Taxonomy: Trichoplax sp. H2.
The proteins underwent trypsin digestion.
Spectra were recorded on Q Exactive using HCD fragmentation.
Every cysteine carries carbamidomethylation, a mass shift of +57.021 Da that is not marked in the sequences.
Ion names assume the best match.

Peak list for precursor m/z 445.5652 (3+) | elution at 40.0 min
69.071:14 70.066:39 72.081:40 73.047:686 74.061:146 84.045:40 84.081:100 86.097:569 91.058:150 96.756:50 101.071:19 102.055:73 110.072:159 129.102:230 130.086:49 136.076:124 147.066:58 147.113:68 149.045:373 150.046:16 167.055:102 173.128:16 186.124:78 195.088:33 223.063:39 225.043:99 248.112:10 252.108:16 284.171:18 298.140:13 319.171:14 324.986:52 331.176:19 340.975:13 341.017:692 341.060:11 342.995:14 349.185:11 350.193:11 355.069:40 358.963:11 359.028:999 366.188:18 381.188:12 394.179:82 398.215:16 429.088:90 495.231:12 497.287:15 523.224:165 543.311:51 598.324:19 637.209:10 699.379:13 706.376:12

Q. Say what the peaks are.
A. V immonium at 72.081, y1²⁺ at 74.061, E-H2O immonium at 84.045, K-NH3 immonium at 84.081, L/I immonium at 86.097, E immonium at 102.055, H immonium at 110.072, y1-H2O at 129.102, y1-NH3 at 130.086, y1 at 147.113, b2 at 195.088, b3-H2O at 248.112, y2 at 284.171, y6²⁺ at 350.193, a5 at 366.188, y3-NH3 at 381.188, b5 at 394.179, y3 at 398.215, a6 at 495.231, y4 at 497.287, b6 at 523.224, y5 at 598.324, y6 at 699.379

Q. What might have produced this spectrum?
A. HGAGAEITTVNHK
Posterior probability: 99%

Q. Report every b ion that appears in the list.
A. b2, b5 and b6.